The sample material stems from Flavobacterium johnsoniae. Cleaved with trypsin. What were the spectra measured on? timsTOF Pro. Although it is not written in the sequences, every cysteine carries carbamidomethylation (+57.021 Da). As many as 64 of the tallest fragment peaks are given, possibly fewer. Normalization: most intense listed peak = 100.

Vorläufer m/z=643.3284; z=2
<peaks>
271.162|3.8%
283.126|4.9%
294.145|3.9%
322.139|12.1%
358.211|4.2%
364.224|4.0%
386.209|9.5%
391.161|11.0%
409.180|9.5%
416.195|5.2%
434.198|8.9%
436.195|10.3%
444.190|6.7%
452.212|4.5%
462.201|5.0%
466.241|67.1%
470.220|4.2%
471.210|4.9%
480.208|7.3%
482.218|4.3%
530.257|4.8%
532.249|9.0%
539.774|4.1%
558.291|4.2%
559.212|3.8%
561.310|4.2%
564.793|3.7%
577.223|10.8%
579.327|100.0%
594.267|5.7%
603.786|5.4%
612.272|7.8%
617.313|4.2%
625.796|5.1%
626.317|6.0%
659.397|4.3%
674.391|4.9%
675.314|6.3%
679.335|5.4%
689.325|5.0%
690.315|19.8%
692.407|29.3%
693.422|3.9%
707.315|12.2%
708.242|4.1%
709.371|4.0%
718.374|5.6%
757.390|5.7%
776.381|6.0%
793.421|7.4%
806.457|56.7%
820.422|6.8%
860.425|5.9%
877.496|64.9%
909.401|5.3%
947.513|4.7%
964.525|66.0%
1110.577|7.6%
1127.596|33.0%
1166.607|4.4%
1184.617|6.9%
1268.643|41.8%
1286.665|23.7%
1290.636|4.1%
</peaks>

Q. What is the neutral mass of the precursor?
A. The calculation (m/z − 1.00728) × 2 returns 1284.642 Da.

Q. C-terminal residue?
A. The residue is arginine (R).

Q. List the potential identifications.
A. TGYSANLISGFR (almost certain, 99%)

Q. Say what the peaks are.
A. 294.145 = a3, 322.139 = b3, 391.161 = b4-H2O, 452.212 = a5, 462.201 = b5-H2O, 466.241 = y4, 480.208 = b5, 561.310 = y5-H2O, 577.223 = b6-NH3, 579.327 = y5, 674.391 = y6-H2O, 689.325 = b7-H2O, 690.315 = b7-NH3, 692.407 = y6, 806.457 = y7, 820.422 = b8, 877.496 = y8, 947.513 = y9-NH3, 964.525 = y9, 1110.577 = y10-NH3, 1127.596 = y10, 1166.607 = y11-H2O, 1184.617 = y11

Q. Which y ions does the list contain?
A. y4, y5, y6, y7, y8, y9, y10 and y11.

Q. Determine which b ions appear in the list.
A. b3, b5 and b8.